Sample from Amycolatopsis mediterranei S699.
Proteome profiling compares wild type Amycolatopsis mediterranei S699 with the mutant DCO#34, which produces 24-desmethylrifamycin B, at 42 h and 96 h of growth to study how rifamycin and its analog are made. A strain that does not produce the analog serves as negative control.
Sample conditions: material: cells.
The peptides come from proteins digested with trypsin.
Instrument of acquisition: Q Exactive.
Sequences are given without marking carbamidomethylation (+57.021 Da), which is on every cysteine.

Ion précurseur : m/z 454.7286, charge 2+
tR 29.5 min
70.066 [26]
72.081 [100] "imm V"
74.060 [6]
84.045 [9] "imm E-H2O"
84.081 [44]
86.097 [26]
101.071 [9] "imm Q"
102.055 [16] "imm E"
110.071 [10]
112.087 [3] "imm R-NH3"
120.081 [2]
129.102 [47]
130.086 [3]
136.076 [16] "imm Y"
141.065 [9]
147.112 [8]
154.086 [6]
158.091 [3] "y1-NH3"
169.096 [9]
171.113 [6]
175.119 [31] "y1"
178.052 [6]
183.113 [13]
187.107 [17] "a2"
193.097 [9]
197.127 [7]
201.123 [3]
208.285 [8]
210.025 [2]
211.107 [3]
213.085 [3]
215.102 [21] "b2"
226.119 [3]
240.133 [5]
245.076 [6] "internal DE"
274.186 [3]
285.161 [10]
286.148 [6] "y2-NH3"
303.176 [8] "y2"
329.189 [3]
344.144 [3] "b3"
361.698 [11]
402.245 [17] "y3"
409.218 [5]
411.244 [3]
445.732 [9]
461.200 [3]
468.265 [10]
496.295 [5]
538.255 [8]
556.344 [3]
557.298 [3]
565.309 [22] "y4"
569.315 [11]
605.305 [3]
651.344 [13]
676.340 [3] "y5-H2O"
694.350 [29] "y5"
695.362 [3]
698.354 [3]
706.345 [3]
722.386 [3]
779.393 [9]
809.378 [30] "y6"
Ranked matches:
#1 VDEYVQR (confident)
Modifications: none
Precursor mass error: +3.0 ppm
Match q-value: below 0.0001
Organism: Amycolatopsis mediterranei